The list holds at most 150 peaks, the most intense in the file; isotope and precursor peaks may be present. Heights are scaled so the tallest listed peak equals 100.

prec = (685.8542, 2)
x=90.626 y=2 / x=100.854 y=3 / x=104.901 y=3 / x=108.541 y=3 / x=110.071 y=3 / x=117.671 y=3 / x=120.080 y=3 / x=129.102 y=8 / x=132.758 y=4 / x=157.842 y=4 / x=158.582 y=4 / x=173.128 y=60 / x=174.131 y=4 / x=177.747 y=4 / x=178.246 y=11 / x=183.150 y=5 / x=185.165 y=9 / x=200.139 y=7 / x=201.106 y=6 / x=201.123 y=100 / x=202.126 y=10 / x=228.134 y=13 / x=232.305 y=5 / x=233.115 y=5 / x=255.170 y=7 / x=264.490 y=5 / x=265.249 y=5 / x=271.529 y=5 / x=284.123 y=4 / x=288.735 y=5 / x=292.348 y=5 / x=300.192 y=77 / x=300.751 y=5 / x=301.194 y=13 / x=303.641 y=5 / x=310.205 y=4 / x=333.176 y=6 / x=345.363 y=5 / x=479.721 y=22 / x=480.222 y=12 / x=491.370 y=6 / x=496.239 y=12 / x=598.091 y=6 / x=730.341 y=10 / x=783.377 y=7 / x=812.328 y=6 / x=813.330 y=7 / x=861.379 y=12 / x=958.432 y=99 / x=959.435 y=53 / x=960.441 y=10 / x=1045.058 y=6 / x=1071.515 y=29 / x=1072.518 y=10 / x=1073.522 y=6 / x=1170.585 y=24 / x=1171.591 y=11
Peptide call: SIVLPMSFYADK
Match confidence: 0.99
Mods: none; Chemical formula: C64H99N13O18S; Calculated mass: 1369.6952 Da; Error: -1.0 ppm; Explained intensity: 76%; Bonds covered: 7 of 11; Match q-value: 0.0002; Neutral mass: 1369.694 Da; Cleavage: one end was not made by the enzyme; Order taken from the database: S1-I2, S7-F8, A10-K12
Peak assignments: [(201.123, "b2"), (958.432, "y8"), (300.192, "b3"), (173.128, "a2"), (959.435, "y8 M+1"), (1071.515, "y9"), (1170.585, "y10"), (479.721, "y8^2"), (301.194, "b3 M+1"), (480.222, "y8^2 M+1"), (861.379, "y7"), (496.239, "y4"), (1171.591, "y10 M+1"), (202.126, "b2 M+1"), (1072.518, "y9 M+1"), (730.341, "y6"), (960.441, "y8 M+2"), (129.102, "y1-H2O"), (1073.522, "y9 M+2"), (333.176, "y3"), (174.131, "a2 M+1"), (120.080, "Imm-F")]

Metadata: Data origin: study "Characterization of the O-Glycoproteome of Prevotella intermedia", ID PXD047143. The sample comes from Prevotella intermedia ATCC 25611 = DSM 20706. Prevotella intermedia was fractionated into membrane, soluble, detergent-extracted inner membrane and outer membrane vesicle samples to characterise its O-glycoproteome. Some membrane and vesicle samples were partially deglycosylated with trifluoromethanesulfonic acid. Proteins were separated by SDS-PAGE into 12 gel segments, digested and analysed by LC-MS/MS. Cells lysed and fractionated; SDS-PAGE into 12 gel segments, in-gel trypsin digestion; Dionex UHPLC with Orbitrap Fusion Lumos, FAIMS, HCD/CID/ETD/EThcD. Experimental condition: strain: ATCC 25611. The proteins had been digested by trypsin. Spectra from Orbitrap Fusion Lumos.